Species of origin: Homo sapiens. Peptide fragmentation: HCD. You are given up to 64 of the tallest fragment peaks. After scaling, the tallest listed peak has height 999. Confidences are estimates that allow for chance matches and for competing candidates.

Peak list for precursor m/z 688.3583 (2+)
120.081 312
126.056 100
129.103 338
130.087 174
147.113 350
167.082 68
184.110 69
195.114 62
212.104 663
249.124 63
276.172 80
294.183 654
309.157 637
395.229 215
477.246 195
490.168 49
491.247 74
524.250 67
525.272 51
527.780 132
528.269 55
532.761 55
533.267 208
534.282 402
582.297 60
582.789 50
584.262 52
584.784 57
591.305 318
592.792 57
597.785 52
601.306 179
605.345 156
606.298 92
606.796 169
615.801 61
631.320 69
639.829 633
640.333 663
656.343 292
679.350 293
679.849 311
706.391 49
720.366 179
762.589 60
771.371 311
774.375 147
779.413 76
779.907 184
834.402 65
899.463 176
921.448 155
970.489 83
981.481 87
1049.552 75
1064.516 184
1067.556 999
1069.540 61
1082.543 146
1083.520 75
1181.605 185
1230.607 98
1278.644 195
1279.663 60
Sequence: PPNPAKDNFTFK - 0.99
Modified residues: none; Formula: C64H94N16O18; Error: +6.4 ppm; Bonds covered: 11 of 11; Species: Homo sapiens; Residues the ladder does not order: none
Peak assignments:
120.081 312 immonium F
126.056 100 n/a
129.103 338 y1-H2O
130.087 174 y1-NH3
147.113 350 y1
167.082 68 n/a
184.110 69 internal PN-CO
195.114 62 b2
212.104 663 internal PN
249.124 63 internal FT
276.172 80 y2-H2O
294.183 654 y2
309.157 637 b3
395.229 215 y3
477.246 195 b5
490.168 49 n/a
491.247 74 b9²⁺
524.250 67 n/a
525.272 51 y4-NH3
527.780 132 n/a
528.269 55 n/a
532.761 55 b10-H2O²⁺
533.267 208 n/a
534.282 402 y9²⁺
582.297 60 y10-H2O²⁺
582.789 50 y10-NH3²⁺
584.262 52 n/a
584.784 57 n/a
591.305 318 y10²⁺
592.792 57 n/a
597.785 52 n/a
601.306 179 n/a
605.345 156 b6
606.298 92 b11-H2O²⁺
606.796 169 b11-NH3²⁺
615.801 61 n/a
631.320 69 y11-NH3²⁺
639.829 633 y11²⁺
640.333 663 y11²⁺+i
656.343 292 y5
679.350 293 precursor-H2O²⁺
679.849 311 precursor-NH3²⁺
706.391 49 n/a
720.366 179 b7
762.589 60 n/a
771.371 311 y6
774.375 147 n/a
779.413 76 n/a
779.907 184 n/a
834.402 65 b8
899.463 176 y7
921.448 155 n/a
970.489 83 y8
981.481 87 b9
1049.552 75 y9-H2O
1064.516 184 b10-H2O
1067.556 999 y9
1069.540 61 n/a
1082.543 146 b10
1083.520 75 n/a
1181.605 185 y10
1230.607 98 n/a
1278.644 195 y11
1279.663 60 n/a